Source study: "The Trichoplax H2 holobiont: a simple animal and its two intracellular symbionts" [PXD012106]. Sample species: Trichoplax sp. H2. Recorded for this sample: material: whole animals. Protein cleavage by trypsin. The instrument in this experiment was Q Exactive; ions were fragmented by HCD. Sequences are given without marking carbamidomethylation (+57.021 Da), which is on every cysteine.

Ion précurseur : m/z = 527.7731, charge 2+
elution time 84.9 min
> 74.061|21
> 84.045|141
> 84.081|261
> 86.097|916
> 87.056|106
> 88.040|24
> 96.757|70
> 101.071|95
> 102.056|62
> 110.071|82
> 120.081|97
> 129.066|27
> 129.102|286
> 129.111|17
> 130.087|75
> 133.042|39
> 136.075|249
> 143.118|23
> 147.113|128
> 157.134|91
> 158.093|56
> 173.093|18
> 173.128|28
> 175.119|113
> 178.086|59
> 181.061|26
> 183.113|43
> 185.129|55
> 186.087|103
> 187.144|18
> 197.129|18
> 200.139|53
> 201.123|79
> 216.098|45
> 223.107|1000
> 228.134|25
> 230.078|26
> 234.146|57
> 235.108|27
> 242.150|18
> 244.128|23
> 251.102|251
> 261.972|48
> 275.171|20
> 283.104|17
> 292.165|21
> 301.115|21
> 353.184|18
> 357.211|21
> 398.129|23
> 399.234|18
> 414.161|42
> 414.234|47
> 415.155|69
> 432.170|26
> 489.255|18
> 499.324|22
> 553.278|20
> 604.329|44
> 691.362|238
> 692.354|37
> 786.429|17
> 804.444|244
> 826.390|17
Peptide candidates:
1. SYISENTIK [0.95]
Modifications: none
Elemental formula: C46H75N11O17
Precursor error: -2.5 ppm
Explained intensity: 71%
Bond coverage: 4 of 8
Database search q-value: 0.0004
From protein: ATP-dependent RNA helicase (TRIADDRAFT_56998, B3RX51)
Precursor neutral mass: 1053.532 Da
Peak identities:
| m/z | ion |
|---|---|
| 74.06 | immonium T |
| 84.05 | immonium E-H2O |
| 84.08 | immonium K-NH3 |
| 86.10 | immonium L/I |
| 87.06 | immonium N |
| 102.06 | immonium E |
| 129.10 | y1-H2O |
| 130.09 | y1-NH3 |
| 136.08 | immonium Y |
| 147.11 | y1 |
| 173.13 | IS-CO internal |
| 183.11 | IS-H2O internal |
| 201.12 | IS internal |
| 216.10 | NT internal |
| 223.11 | a2 |
| 251.10 | b2 |
| 432.17 | SENT internal |
| 604.33 | y5 |
| 691.36 | y6 |
| 786.43 | y7-H2O |
| 804.44 | y7 |